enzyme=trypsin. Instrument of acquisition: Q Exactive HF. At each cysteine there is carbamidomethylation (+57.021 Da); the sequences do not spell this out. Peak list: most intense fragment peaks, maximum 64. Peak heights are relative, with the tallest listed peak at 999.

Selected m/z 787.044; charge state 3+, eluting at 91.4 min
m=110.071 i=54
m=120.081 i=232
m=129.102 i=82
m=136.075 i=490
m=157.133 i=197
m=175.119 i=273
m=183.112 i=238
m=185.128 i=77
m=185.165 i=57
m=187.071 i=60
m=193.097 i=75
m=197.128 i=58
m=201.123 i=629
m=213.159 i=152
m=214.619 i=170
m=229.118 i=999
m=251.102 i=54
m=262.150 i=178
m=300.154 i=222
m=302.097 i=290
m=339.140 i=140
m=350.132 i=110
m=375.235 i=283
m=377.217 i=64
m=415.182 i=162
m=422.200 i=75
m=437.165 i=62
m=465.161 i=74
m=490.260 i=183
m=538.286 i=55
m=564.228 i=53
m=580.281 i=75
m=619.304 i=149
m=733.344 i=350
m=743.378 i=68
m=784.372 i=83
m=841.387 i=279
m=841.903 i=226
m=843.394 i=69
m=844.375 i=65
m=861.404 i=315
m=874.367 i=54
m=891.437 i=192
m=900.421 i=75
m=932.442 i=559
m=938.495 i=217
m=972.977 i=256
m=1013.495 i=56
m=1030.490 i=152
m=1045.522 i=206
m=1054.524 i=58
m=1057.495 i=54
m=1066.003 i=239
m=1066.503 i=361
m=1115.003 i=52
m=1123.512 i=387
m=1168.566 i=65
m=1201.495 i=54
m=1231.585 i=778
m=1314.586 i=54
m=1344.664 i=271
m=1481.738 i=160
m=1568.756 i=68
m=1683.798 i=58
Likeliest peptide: IDADYVNSHLGELAQNEDLSR, confident
Mods: none
Share of listed intensity explained: 79%
Precursor neutral mass: 2358.110 Da
Order not shown by the fragments: G11-E12
Explained peaks: immonium H at 110.071; immonium Y at 136.075; int LA-CO at 157.133; y1 at 175.119; int LA at 185.128; int DA at 187.071; a2 at 201.123; b2 at 229.118; y2 at 262.150; b3 at 300.154; int DAD at 302.097; int NSH at 339.140; int ADY at 350.132; y3 at 375.235; b4 at 415.182; y7-H2O 2+ at 422.200; int DADY at 465.161; y4 at 490.260; y5 at 619.304; y6 at 733.344; y15 2+ at 841.903; y7-H2O at 843.394; y7-NH3 at 844.375; y7 at 861.404; y16 2+ at 891.437; y8 at 932.442; y17 2+ at 972.977; y18 2+ at 1030.490; y9 at 1045.522; y19-NH3 2+ at 1057.495; y19 2+ at 1066.003; y19 2+ iso1 at 1066.503; y20-NH3 2+ at 1115.003; y20 2+ at 1123.512; y11 at 1231.585; b12 at 1314.586; y12 at 1344.664; y13 at 1481.738; y14 at 1568.756